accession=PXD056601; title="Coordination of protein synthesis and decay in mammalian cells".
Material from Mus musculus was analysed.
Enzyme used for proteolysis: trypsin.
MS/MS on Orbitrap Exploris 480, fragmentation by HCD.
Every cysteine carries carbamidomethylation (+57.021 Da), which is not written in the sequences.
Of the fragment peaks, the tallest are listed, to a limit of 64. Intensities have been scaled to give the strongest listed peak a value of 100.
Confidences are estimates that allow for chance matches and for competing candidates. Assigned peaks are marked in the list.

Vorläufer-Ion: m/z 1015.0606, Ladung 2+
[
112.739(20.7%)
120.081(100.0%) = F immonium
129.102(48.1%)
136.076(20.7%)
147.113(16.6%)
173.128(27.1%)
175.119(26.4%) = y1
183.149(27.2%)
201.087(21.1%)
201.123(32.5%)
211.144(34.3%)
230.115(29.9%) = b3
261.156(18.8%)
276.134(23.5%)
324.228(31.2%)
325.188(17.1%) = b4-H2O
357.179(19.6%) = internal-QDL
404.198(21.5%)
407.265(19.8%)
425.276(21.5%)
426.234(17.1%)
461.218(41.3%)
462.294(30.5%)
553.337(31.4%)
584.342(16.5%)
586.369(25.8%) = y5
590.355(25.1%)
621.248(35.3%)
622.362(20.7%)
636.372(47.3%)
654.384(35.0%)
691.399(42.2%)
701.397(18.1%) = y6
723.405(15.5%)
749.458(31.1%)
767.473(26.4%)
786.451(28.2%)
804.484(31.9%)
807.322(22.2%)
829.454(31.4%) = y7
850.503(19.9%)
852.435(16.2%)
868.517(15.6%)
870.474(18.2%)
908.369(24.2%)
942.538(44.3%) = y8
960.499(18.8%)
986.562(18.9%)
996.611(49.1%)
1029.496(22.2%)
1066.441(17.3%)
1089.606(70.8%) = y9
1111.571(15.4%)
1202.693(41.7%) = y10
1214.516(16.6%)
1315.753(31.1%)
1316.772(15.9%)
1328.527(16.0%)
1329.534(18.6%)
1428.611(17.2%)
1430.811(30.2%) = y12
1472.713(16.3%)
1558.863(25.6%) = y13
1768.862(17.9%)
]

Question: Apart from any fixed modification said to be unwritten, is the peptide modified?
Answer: No, none to report.

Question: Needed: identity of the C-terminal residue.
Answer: R (arginine).

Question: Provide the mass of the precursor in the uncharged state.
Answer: M = (m/z − 1.00728) × 2 = 2028.107 Da.

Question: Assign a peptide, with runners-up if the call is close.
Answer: AASLQQDLLFLQDQLGLR (confidence 99%)
Looks chimeric with: EAFQEALAAAGDKLVVVDFSATWCGPCK/3 at m/z 1014.16, with y1 = 147.113 | b2 = 201.087 | y3 = 404.198 | y4 = 461.218 | y5 = 621.248 | y9 = 1066.441